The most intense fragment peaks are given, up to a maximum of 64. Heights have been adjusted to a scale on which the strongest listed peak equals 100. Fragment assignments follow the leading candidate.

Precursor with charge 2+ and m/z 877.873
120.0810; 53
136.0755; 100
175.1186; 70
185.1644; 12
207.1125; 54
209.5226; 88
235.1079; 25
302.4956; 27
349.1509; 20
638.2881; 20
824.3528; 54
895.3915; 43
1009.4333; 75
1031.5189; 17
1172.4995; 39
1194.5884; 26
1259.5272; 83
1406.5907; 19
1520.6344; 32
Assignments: 136.0755 Imm-Y, 1259.5272 y11, 1009.4333 y9, 175.1186 y1, 824.3528 y7, 207.1125 a2, 120.0810 Imm-F, 895.3915 y8, 1172.4995 y10, 1520.6344 y14, 235.1079 b2, 349.1509 b4, 638.2881 y5, 1406.5907 y12
ID: AYGGFSYNAGENSFDR - firm
Mods: none | Elemental formula: C77H103N21O27 | Monoisotopic mass: 1753.7332 Da | Explained intensity: 80% | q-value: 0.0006 | Source protein: C-type LECtin (hrg-11.3, G5ECR0) | Neutral mass: 1753.731 Da

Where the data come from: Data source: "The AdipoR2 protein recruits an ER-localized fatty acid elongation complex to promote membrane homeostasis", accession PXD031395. Organisms in this study: Caenorhabditis elegans and Homo sapiens. Conditions of this sample: material: whole worms; extract: anti-HA immunoprecipitate; method: Q Exactive HF, HCD. Protease for the digest: trypsin. Precursors were fragmented using HCD.